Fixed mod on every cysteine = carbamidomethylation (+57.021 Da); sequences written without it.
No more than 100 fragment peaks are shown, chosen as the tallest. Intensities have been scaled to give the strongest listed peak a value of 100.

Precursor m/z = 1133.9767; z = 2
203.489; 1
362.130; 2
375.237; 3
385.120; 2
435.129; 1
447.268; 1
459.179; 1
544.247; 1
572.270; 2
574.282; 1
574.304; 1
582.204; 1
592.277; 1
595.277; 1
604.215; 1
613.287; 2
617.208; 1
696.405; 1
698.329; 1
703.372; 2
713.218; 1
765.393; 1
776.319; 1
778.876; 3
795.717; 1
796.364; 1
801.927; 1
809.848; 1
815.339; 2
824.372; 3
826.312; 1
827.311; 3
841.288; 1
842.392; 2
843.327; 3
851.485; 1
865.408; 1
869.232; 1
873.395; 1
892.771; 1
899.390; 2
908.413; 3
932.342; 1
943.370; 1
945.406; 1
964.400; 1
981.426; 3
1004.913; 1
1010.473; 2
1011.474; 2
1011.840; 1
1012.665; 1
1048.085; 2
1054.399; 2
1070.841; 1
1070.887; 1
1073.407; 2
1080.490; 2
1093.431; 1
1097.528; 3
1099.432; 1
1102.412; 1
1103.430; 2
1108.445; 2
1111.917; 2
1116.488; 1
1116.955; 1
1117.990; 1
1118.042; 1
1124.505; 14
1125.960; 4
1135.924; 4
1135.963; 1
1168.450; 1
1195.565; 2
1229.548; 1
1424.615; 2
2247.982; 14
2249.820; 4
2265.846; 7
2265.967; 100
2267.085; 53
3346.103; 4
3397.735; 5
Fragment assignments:
375.24: y3 +LSR
703.37: y6 +DNV
1010.47: y8 +FC
1124.51: y9 +N
1195.57: y10 +A
1424.62: y12 +ND
843.33: b6
899.39: y15-NH3++
435.13: b3-H2O
713.22: b5-NH3
826.31: b6-NH3
1054.40: b8-H2O
815.34: a6
What it could be: {"ECYYNLNDANFCDNVLSR": "very likely, 90%"}
PTMs: only the fixed ones
Elemental formula: C95H139N27O34S2
Calculated mass: 2265.9419 Da
Precursor error: -1.4 ppm
Explained intensity: 11%

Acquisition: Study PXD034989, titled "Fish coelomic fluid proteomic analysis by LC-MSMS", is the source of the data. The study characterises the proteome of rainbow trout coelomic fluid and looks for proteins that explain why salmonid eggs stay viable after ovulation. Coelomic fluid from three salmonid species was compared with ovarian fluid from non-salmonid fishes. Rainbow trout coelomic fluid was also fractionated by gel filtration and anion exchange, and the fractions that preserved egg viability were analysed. The proteins were cleaved with trypsin. Mass spectrometer: timsTOF Pro.